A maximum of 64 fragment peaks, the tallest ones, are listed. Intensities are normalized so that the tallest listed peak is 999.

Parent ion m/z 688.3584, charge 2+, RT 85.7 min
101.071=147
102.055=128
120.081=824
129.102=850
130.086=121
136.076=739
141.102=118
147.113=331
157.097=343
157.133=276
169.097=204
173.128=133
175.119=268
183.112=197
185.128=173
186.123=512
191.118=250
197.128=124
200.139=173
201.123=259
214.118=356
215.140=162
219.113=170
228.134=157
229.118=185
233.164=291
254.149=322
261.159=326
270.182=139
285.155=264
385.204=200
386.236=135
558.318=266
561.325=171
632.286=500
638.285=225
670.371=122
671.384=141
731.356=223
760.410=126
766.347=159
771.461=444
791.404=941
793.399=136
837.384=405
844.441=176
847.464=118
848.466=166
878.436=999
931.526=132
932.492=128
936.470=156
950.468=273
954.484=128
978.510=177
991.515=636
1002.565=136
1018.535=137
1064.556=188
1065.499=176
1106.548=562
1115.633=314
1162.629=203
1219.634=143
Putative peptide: GVLDLSPNEYLR
Confidence: 90%
Theoretical neutral mass: 1374.7143 Da | Intensity explained: 34% | Bond coverage: 6 of 11 | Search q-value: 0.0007 | Precursor neutral mass: 1374.702 Da | Order taken from the database: G1-V2, P7-L11
Explained peaks:
102.055 → Imm-E
129.102 → a2
136.076 → Imm-Y
157.097 → b2
175.119 → y1
270.182 → b3
385.204 → b4
791.404 → y6
878.436 → y7
991.515 → y8
1106.548 → y9
1219.634 → y10

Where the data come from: Digest: trypsin. The instrument was Orbitrap Exploris 480, and the fragmentation method was HCD.